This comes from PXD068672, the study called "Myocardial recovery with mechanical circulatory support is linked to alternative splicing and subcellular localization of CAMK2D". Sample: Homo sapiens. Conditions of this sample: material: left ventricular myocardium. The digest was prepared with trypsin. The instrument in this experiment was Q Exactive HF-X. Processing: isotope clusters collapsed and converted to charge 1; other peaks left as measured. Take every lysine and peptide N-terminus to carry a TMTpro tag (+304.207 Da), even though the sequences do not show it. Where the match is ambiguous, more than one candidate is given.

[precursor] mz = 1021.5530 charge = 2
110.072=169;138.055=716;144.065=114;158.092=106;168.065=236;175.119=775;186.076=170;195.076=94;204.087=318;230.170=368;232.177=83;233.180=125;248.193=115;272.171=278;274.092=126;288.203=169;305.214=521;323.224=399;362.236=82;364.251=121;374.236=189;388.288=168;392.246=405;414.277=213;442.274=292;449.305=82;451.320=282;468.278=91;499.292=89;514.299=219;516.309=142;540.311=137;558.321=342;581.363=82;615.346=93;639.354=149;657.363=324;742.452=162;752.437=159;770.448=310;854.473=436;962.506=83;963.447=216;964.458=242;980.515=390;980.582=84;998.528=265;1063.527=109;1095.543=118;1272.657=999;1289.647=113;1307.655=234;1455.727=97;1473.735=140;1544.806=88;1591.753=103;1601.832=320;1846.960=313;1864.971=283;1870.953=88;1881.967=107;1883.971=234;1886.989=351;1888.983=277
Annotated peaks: 175.119 = y1 +R | 963.447 = y8 | 1272.657 = y11 +PIV | 442.274 = b1 +H | 499.292 = b2 +G | 657.363 = b4 +GT | 770.448 = b5 +I | 980.582 = b7 +PI | 158.092 = y1-NH3 | 639.354 = b4-H2O | 752.437 = b5-H2O | 414.277 = a1 | 742.452 = a5 | 110.072 = immonium H | 305.214 = tag ion | 964.458 = y8 M+1
Matches:
* HGGTIPIVPTAEFQDR - high, 90%
Formula: C85[13C]7H145N23[15N]2O27
Cleavages seen: 7 of 15
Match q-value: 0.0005
Protein match: Glutamate dehydrogenase 1, mitochondrial (GLUD1, P00367)
Protein positions: 481-496
Observed mass: 2041.091 Da
Residues whose order the peaks leave open: G3-T4, P6-I7, P9-D15